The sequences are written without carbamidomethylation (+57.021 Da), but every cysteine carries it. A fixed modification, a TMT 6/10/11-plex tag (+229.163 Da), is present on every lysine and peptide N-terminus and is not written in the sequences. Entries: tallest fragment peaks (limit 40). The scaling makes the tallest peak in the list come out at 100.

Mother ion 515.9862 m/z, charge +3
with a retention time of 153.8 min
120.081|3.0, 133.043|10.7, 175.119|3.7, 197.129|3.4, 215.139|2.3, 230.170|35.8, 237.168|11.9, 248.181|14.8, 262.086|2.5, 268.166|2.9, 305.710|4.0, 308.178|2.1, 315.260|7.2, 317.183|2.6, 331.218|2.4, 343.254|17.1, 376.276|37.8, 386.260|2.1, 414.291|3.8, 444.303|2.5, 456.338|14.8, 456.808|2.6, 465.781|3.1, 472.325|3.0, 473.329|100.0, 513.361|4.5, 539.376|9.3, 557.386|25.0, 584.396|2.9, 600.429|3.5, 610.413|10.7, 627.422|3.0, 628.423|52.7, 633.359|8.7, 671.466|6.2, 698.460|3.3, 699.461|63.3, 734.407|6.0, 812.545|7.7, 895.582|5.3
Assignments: y(1) +K = 376.28; y(2) +P = 473.33; y(2)²⁺ = 237.17; y(3) +C = 633.36; y(3)²⁺ = 317.18; y(4) +T = 734.41; b(1) +I = 343.25; b(2) +L = 456.34; b(3) +T = 557.39; b(4) +A = 628.42; b(5) +A = 699.46; b(6) +L = 812.55; b(3)-H2O = 539.38; b(4)-H2O = 610.41; b(7)-H2O = 895.58; a(1) = 315.26; a(4) = 600.43; a(5) = 671.47; internal LT-H2O = 197.13; internal LT = 215.14; internal TC = 262.09; immonium C(cam) = 133.04; tag ion = 230.17
Top hit: ILTAALTCPK
Posterior probability: 99%
Mods: only the fixed ones; Precursor mass error: +0.1 ppm; Bonds covered: 9 of 9; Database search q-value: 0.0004; Precursor neutral mass: 1544.937 Da

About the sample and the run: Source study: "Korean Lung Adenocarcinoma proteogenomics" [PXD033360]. The sample derives from Homo sapiens. Experimental condition: material: lung tissue; clinical group: never-smoker lung adenocarcinoma without EGFR or ALK alteration; extract: tryptic peptides, high-pH reversed-phase fraction, global proteome; fraction: 8. Digested with trypsin. Measured on Q Exactive (HCD).